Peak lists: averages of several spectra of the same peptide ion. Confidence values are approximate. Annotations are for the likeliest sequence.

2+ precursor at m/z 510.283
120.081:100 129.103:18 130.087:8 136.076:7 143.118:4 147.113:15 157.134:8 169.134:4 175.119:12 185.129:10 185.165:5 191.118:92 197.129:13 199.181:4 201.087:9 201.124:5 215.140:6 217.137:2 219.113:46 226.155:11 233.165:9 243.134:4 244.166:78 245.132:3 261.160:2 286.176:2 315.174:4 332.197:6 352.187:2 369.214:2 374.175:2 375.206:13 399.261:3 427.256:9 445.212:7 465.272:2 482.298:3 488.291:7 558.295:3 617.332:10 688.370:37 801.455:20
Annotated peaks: 147.113 y1, 244.166 y2, 375.206 y3, 488.291 y4, 617.332 y5, 688.370 y6, 801.455 y7, 219.113 b2, 332.197 b3, 129.103 y1-H2O, 130.087 y1-NH3, 226.155 y2-H2O, 191.118 a2, 157.134 internal IA-CO, 185.129 internal IA, 201.087 internal AE, 215.140 internal EL-CO, 217.137 internal LM-CO, 233.165 internal FI-CO, 243.134 internal EL, 245.132 internal LM, 261.160 internal FI, 374.175 internal ELM, 427.256 internal IAEL, 445.212 internal AELM, 120.081 imm(F)
Suggested sequence: AFIAELMPK, firm, 99%
Calculated monoisotopic mass: 1018.5521 Da | Share of listed intensity explained: 88% | Backbone bonds with an ion: 7 of 8 | Organism: Escherichia coli | Order not shown by the fragments: A1-F2

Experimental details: Biological source: Escherichia coli. Acquired with HCD fragmentation.